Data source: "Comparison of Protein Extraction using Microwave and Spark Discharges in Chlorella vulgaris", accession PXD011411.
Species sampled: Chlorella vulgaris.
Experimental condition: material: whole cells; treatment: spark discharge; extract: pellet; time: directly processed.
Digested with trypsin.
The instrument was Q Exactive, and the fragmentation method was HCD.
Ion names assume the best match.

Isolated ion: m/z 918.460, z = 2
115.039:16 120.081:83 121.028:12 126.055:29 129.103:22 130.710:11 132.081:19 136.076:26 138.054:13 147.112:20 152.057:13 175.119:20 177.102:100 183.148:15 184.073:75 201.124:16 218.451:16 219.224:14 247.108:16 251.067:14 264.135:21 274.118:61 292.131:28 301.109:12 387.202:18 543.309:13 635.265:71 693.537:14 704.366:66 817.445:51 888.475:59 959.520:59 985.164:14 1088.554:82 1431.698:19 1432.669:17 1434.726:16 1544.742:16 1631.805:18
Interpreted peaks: 175.12 = y1; 704.37 = y8; 817.45 = y9; 888.48 = y10; 959.52 = y11; 1088.55 = y12; 1431.70 = y15; 1631.81 = y17; 292.13 = b2; 635.27 = b5; 1432.67 = b14; 274.12 = b2-H2O; 387.20 = b3-H2O; 177.10 = a1; 264.14 = a2; 201.12 = internal-SL; 120.08 = imm. F
Leading candidate: [Carbamidomethyl]-FSLDDIEAAIGAATSAAR
Estimated probability: 85%
Other candidates: anything else (confidence 15%)
Chemical formula: C78H126N22O29
Explained intensity: 66%
Backbone bonds with an ion: 11 of 17
Protein match: Enoyl reductase (ER) domain-containing protein (D9Q98_005342, A0A9D4TLQ5)
Location: 314-331
Precursor neutral mass: 1834.905 Da
Order not fixed by the main ion series: G11-T14, S15-A17